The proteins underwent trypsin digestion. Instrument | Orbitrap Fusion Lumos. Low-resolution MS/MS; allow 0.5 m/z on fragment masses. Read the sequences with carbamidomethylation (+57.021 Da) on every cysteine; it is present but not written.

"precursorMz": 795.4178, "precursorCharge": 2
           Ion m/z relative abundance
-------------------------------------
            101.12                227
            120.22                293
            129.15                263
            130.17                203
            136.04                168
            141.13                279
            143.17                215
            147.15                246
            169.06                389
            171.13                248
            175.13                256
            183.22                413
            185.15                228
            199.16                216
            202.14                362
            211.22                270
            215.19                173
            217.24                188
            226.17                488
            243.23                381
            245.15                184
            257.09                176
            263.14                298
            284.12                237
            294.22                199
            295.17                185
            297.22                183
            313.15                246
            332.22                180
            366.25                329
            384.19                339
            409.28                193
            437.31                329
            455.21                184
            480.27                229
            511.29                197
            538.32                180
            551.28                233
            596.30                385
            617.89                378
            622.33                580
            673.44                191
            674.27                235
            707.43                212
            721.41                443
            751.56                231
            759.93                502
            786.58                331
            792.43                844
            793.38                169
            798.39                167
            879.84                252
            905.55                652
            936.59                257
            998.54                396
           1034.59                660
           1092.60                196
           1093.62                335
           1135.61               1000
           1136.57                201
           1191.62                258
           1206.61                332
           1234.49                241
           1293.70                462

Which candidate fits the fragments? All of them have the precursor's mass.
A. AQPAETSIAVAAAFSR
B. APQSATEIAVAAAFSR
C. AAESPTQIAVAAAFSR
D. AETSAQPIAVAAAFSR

B, sequence APQSATEIAVAAAFSR. Tally of matched b and y ions: 13 for A, 18 for B, 11 for C and 10 for D.

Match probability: 99%
Fragment ions: 1135.61 (y11); 792.43 (y8); 1034.59 (y10); 905.55 (y9); 622.33 (y6); 759.93 (y15^2); 1293.70 (y13); 721.41 (y7); 169.06 (b2); 384.19 (b4); 1206.61 (y12); 786.58 (prec-H2O^2); 366.25 (b4-H2O); 437.31 (b5-H2O); 120.22 (F immonium); 141.13 (a2); 175.13 (y1); 551.28 (y5); 480.27 (y4); 1136.57 (y11 13C); 1092.60 (b12-H2O); 409.28 (y3); 455.21 (b5); 245.15 (y2-NH3); 297.22 (b3); 538.32 (b6-H2O); 793.38 (y8 13C); 798.39 (b8)